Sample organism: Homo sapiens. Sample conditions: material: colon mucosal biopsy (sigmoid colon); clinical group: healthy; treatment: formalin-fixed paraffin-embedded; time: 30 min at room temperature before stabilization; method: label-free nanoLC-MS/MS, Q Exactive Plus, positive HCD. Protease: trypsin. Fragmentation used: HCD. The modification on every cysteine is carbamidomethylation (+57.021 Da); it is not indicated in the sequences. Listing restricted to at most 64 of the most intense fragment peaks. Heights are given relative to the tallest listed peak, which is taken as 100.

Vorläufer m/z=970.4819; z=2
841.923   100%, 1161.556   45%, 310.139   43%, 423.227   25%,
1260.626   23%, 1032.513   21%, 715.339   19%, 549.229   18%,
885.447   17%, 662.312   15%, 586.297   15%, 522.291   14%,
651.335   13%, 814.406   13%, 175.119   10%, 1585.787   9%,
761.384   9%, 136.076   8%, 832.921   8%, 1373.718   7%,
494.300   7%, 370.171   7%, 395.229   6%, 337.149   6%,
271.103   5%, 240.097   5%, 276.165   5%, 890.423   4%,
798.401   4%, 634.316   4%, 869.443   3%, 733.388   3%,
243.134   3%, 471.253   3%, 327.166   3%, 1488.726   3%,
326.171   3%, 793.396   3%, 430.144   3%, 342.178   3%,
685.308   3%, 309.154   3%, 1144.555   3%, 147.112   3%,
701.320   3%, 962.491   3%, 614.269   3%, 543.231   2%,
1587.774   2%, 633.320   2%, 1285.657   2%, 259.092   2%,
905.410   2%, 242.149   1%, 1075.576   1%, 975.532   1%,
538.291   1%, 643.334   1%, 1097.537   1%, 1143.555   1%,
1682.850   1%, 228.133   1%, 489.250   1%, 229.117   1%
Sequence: QQPPDLVEFAVEYFTR isolated at M+1
How sure: tentative
Other possibilities: Q(deam)QPPDLVEFAVEYFTR (tentative)
Organism: Homo sapiens
Neutral mass: 1938.949 Da (M+1 peak)
Ions assigned for the first candidate:
imm. Y: 136.076
y1: 175.119
internal DL: 229.117
b2-NH3: 240.097
y2: 276.165
internal PPD: 310.139
internal PDL: 326.171
b3-NH3: 337.149
internal PPDL: 423.227
internal PPDLV: 522.291
b5-NH3: 549.229
y4: 586.297
internal PPDLVE: 651.335
b6-NH3: 662.312
y5: 715.339
b7-NH3: 761.384
y13 2+: 793.396
y6: 814.406
y14-H2O 2+: 832.921
y14 2+: 841.923
y7: 885.447
b8-NH3: 890.423
y8: 1032.513
y9-H2O: 1143.555
y9-H2O iso1: 1144.555
y9: 1161.556
y10: 1260.626
y11: 1373.718
y12: 1488.726
y13: 1585.787
y14: 1682.850